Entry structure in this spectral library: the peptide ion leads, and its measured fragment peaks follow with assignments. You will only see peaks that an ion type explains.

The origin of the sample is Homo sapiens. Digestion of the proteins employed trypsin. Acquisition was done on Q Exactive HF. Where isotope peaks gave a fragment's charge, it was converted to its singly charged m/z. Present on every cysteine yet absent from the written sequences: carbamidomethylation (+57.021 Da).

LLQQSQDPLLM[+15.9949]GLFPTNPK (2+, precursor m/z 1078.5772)
* 147.1127	63 "y1"
* 199.1802	189 "a2"
* 216.0972	82 "int QS"
* 226.1555	55 "y2-H2O"
* 227.1745	149 "b2"
* 242.1497	137 "int LQ"
* 244.1653	195 "y2"
* 257.1237	169 "int QQ"
* 295.1387	98 "int PTN-H2O"
* 313.1490	107 "int PTN"
* 326.1432	69 "int QQS-H2O"
* 341.1821	86 "y3-NH3"
* 344.1564	58 "int QQS"
* 355.2339	188 "b3"
* 358.2086	92 "y3"
* 483.2912	57 "b4"
* 539.2828	60 "y5-NH3"
* 556.3073	999 "y5"
* 641.3685	76 "int PLLM[+15.9949]GL"
* 703.3743	277 "y6"
* 873.4739	250 "y8"
* 1020.5149	69 "y9"
* 1069.5795	77 "precursor-H2O++"
* 1343.7229	261 "y12"
* 1458.7491	58 "y13"
* 1569.7888	59 "y14-NH3"
Chance of being right: 99%